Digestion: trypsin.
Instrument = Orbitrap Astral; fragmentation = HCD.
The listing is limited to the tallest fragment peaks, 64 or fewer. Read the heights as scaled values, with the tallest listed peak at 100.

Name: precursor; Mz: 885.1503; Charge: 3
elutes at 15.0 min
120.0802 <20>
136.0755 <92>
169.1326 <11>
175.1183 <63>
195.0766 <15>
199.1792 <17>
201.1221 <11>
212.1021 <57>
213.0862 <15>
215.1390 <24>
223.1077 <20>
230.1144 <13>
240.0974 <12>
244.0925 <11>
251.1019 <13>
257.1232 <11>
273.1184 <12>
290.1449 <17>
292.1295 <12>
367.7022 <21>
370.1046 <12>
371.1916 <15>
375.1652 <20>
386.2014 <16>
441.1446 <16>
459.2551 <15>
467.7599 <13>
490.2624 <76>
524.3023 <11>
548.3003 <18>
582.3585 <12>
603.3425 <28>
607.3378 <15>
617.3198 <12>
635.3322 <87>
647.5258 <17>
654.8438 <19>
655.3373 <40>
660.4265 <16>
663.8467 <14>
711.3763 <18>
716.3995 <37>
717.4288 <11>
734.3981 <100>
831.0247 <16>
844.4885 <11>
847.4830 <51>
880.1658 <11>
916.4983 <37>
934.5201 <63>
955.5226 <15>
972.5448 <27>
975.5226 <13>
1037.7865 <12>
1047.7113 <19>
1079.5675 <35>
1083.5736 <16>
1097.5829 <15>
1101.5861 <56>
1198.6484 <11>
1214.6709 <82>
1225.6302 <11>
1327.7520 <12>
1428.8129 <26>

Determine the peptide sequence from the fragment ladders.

Precursor m/z = 885.1503, charge = 3+, neutral mass = 2652.429 Da.

y ions: C-terminus first, starting mass water plus a proton (19.018):
y1 175.1183: +156.1005 = R
y2 290.1449: +115.0266 = D
y4 490.2624: +200.1175 = tentatively L/I + S, or T + V, order unknown
y5 603.3425: +113.0801 = L/I
y7 844.4885: +241.1460 = tentatively L/I + Q, order unknown
y8 972.5448: +128.0563 = Q
y9 1101.5861: +129.0413 = E
y10 1214.6709: +113.0848 = L/I
y11 1327.7520: +113.0811 = L/I
y12 1428.8129: +101.0609 = T
From the final y ion to the whole peptide (MH+): 1224.62 = an open gap

Reading the b ions from the N-terminus, with a proton (1.007) as the start:
b2 548.3003: +547.2930 = tentatively D + Q, or E + N, or G + W, after taking off the terminal +304.21, order unknown
b3 635.3322: +87.0319 = S
b4 734.3981: +99.0659 = V
b5 847.4830: +113.0849 = L/I
b6 934.5201: +87.0371 = S
b7 1097.5829: +163.0628 = Y
b8 1225.6302: +128.0473 = Q

These singly charged ions give only part of the sequence: (547.2930 Da)SVLSYQTLLEQ(241.1460 Da)L(200.1175 Da)DR. L is written for L/I.

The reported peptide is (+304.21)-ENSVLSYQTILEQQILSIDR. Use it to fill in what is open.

547.2930 Da is (+304.21)-EN, whose residues add up to 547.293.
241.1460 Da is QI, whose residues add up to 241.143.
200.1175 Da is SI, whose residues add up to 200.116.
Peptide mass: 2652.430 Da (calculated).

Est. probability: 99%
Ions assigned: 734.3981 (b4) | 136.0755 (immonium Y) | 635.3322 (b3) | 1214.6709 (y10) | 490.2624 (y4) | 934.5201 (b6) | 175.1183 (y1) | 212.1021 (int QT-H2O) | 1101.5861 (y9) | 847.4830 (b5) | 916.4983 (b6-H2O) | 1079.5675 (b7-H2O) | 603.3425 (y5) | 972.5448 (y8) | 1428.8129 (y12) | 215.1390 (int TI) | 223.1077 (int SY-CO) | 548.3003 (b2) | 290.1449 (y2) | 386.2014 (y3-NH3) | 1083.5736 (y9-H2O) | 955.5226 (y8-NH3) | 371.1916 (int LEQ) | 1097.5829 (b7) | 607.3378 (a3) | 251.1019 (int SY) | 230.1144 (int QT) | 617.3198 (b3-H2O) | 1327.7520 (y11) | 273.1184 (y2-NH3) | 292.1295 (int YQ) | 257.1232 (int QQ) | 844.4885 (y7) | 1225.6302 (b8) | 201.1221 (int LS)